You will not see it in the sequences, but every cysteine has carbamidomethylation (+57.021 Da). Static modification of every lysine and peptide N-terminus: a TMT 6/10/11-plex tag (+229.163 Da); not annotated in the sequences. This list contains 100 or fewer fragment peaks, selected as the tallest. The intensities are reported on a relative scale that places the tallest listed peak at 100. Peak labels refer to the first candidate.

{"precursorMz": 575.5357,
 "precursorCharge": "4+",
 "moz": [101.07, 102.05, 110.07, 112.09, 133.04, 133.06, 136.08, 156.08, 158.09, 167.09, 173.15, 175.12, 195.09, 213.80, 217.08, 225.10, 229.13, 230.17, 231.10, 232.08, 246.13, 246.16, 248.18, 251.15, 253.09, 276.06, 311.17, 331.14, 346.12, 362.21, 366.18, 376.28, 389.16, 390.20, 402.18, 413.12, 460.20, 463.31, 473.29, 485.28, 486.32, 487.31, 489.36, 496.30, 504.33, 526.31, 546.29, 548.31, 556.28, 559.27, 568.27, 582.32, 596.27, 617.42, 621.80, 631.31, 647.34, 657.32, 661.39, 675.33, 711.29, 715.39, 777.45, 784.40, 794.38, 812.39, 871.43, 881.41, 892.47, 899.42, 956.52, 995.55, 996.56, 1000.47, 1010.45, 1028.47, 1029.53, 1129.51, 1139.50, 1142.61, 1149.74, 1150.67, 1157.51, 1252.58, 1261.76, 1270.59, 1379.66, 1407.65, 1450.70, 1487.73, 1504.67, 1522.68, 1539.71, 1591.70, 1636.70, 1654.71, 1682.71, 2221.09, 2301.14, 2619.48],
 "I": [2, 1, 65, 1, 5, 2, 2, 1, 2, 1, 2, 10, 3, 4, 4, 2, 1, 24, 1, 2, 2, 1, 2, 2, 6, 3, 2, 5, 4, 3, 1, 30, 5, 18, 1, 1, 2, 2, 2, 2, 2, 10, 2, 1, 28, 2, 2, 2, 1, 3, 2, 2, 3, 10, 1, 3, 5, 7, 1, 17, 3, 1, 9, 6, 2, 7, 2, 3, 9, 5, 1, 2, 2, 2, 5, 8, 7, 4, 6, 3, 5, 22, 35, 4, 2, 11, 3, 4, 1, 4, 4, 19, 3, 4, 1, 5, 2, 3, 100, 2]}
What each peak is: y1 376.28, y2 504.33, y3 617.42, y4 777.45, y5 892.47, y6 1029.53, y7 1142.61, y10 1487.73, b1 390.20, b4 675.33, b5 812.39, b6 899.42, b7 1028.47, b8 1157.51, b9 1270.59, b10 1407.65, b11 1522.68, b12 1682.71, y2-H2O 486.32, y2-NH3 487.31, b3-H2O 556.28, b4-H2O 657.32, b5-H2O 794.38, b6-H2O 881.41, b7-H2O 1010.45, b8-H2O 1139.50, b9-H2O 1252.58, b11-H2O 1504.67, a1 362.21, a3 546.29, a4 647.34, a5 784.40, a6 871.43, a7 1000.47, a8 1129.51, a10 1379.66, a12 1654.71, int(SE) 217.08, int(HS) 225.10, int(LH) 251.15, int(HD) 253.09, int(DC) 276.06, int(SEE) 346.12, int(LHD) 366.18, int(CIQ) 402.18, int(HDC) 413.12, immonium Q 101.07, immonium E 102.05, immonium H 110.07, immonium C(cam) 133.04, intact tag 230.17
Sequence: CPSTHSEELHDCIQK [0.99]
Modifications: only the fixed ones | Elemental formula: C90[13C]8H157N25[15N]2O32S2 | Precursor error: -0.1 ppm | Explained intensity: 65% | Backbone bonds with an ion: 12 of 14 | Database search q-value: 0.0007 | Protein match: Glutamate--cysteine ligase regulatory subunit (GCLM, P48507) | Residues: 35-49 | Species: Homo sapiens | Observed mass: 2298.114 Da | Order taken from the database: P2-T4

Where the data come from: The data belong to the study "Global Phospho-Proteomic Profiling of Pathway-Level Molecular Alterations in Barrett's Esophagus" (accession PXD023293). Sample from Homo sapiens. The sample: material: esophageal biopsy; multiplexed: Barrett's esophagus, paired adjacent normal and non-Barrett's control biopsies. The proteins had been digested by trypsin. The data come from Q Exactive HF-X. Multiply charged fragments may be listed at their singly charged m/z, since the data were charge-deconvoluted.